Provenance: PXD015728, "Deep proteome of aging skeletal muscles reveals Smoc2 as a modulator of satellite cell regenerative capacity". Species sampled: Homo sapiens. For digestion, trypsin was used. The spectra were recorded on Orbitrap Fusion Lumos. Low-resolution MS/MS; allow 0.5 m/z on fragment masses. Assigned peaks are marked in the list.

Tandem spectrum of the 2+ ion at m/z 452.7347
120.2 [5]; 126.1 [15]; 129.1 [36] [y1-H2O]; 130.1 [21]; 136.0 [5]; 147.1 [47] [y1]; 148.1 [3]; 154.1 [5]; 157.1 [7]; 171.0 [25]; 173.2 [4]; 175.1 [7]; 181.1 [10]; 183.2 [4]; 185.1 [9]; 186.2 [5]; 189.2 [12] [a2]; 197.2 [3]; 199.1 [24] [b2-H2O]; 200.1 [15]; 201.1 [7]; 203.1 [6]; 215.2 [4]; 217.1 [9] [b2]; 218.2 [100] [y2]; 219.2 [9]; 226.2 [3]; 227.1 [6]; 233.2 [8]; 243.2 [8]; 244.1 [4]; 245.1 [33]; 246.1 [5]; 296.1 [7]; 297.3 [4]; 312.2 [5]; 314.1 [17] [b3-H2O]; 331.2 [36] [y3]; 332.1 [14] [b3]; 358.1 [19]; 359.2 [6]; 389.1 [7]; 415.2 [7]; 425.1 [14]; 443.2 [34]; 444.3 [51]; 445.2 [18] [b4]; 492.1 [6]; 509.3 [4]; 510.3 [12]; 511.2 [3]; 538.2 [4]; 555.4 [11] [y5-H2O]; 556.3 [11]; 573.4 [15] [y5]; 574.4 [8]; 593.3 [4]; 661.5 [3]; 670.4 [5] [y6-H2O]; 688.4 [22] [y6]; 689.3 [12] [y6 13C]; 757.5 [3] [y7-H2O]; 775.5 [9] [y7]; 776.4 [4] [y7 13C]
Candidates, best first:
1. ESDLELAK: 99%
Monoisotopic mass: 903.4549 Da; Mass error: -0.1 ppm; Explained intensity: 47%; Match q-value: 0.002; From protein: Eukaryotic translation initiation factor 3 subunit J (EIF3J, O75822); Residues: 126-133; Observed mass: 903.455 Da